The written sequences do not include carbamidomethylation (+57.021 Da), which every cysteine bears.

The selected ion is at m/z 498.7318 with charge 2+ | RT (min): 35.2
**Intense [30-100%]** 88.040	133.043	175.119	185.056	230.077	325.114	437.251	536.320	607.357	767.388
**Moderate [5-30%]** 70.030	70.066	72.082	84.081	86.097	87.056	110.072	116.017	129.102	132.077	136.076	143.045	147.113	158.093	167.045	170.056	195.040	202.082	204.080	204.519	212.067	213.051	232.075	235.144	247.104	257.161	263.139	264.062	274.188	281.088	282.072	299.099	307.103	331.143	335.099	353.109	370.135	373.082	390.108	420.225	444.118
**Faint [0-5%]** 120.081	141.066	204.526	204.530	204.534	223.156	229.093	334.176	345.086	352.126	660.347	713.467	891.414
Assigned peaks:
immonium V: 72.082
immonium N: 87.056
a1: 88.040
immonium C(cam): 133.043
immonium Y: 136.076
y1-NH3: 158.093
y1: 175.119
a2: 202.082
int(CA-CO): 204.080
b2-H2O: 212.067
b2-NH3: 213.051
b2: 230.077
int(CA): 232.075
int(VY-CO): 235.144
y2-NH3: 257.161
int(VY): 263.139
y2: 274.188
int(CAV): 331.143
int(AVY): 334.176
b3-NH3: 373.082
b3: 390.108
y3-NH3: 420.225
y3: 437.251
b4-NH3: 444.118
y4: 536.320
y5: 607.357
y6: 767.388
Peptide: DNCAVYVR - 99%
PTMs: only the fixed ones; Molecular formula: C41H65N13O14S; Theoretical neutral mass: 995.4495 Da; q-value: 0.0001; Residues the ladder does not order: D1-N2

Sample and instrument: Proteins were subjected to digestion with trypsin. Acquisition instrument: Q Exactive.